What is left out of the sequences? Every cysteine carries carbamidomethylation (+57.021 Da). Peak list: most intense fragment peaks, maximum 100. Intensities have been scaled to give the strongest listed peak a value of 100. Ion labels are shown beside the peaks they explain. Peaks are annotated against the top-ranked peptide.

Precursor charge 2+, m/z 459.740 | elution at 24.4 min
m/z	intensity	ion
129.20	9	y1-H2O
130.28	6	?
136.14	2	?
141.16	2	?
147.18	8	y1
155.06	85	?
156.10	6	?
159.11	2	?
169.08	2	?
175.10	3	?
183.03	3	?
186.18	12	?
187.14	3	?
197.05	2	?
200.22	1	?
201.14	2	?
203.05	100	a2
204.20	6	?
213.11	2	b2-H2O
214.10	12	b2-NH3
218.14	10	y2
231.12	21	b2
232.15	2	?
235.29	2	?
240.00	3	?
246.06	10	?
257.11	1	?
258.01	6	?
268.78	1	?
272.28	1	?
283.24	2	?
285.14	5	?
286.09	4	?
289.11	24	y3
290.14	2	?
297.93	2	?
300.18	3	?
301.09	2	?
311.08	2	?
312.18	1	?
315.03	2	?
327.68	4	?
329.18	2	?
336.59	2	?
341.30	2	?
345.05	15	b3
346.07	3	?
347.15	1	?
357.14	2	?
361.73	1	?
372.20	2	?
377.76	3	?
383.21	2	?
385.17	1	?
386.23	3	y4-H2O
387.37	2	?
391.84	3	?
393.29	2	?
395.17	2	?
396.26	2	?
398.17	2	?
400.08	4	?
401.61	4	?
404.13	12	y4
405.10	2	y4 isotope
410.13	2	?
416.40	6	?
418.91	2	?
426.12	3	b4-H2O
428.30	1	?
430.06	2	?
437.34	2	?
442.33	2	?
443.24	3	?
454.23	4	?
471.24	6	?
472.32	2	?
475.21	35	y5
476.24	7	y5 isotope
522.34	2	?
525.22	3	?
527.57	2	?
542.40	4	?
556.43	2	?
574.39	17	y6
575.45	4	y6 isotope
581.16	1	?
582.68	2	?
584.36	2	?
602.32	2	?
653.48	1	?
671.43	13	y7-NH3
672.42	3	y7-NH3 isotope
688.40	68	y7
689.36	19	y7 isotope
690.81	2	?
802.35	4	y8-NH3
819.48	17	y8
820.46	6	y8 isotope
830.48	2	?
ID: VMNVADAAK
Confidence: high, 99%
Molecular formula: C38H67N11O13S | Monoisotopic mass: 917.4641 Da | Cleavages seen: 8 of 8 | Protein: Ketol-acid reductoisomerase (NADP(+)) (ilvC, A9VZF3) | Residues the ladder does not order: none

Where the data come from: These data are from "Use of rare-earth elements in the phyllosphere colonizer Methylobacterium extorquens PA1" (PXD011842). Sample from Methylorubrum extorquens PA1. Proteolytic enzyme: trypsin. MS/MS on Orbitrap Fusion, fragmentation by HCD. Expect fragment mass errors of up to 0.5 m/z.